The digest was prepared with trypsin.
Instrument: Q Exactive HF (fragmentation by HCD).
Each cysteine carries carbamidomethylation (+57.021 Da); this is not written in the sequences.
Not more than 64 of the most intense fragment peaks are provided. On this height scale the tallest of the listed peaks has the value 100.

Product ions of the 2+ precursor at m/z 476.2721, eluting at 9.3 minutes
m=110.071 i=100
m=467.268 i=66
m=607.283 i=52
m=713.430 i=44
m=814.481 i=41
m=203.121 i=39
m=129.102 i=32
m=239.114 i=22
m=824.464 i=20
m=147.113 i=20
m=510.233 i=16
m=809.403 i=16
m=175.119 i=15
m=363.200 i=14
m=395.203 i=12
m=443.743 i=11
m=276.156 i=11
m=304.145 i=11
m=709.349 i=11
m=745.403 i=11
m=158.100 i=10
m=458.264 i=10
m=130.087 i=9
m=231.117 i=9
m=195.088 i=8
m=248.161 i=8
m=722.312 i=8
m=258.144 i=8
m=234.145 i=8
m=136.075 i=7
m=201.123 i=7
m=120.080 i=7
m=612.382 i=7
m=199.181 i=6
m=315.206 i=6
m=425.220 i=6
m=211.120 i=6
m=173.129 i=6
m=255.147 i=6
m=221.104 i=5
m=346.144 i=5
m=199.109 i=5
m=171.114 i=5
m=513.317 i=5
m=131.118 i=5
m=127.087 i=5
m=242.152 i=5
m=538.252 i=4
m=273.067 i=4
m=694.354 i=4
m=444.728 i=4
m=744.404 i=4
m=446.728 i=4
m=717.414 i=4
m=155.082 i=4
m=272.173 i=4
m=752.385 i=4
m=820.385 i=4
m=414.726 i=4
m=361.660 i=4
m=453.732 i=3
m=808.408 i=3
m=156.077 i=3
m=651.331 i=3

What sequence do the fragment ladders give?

Neutral precursor mass: 950.530 Da, from m/z 476.2721 at charge 2+.

y series (read from the C-terminus; start 19.018, water plus a proton):
y1 175.119: +156.101 = R
y2 272.173: +97.054 = P
y4 513.317: +241.144 = a gap consistent with L/I + Q
y5 612.382: +99.065 = V
y6 713.430: +101.048 = T
y7 814.481: +101.051 = T
From: last y ion; to: whole peptide (MH+); difference: 137.06 = H

Putting the steps together: HTTV(241.144 Da)PR. This is not a full sequence.

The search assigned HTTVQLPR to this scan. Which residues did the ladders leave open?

Gap 241.144 -> QL (241.143)
Its calculated mass is 950.530 Da, and the precursor gives 950.530.

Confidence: near certain, 99%
Annotation: 110.071: imm. H; 467.268: p-H2O(2+); 713.430: y6; 814.481: y7; 239.114: b2; 175.119: y1; 612.382: y5; 211.120: a2; 255.147: y2-NH3; 221.104: b2-H2O; 513.317: y4; 272.173: y2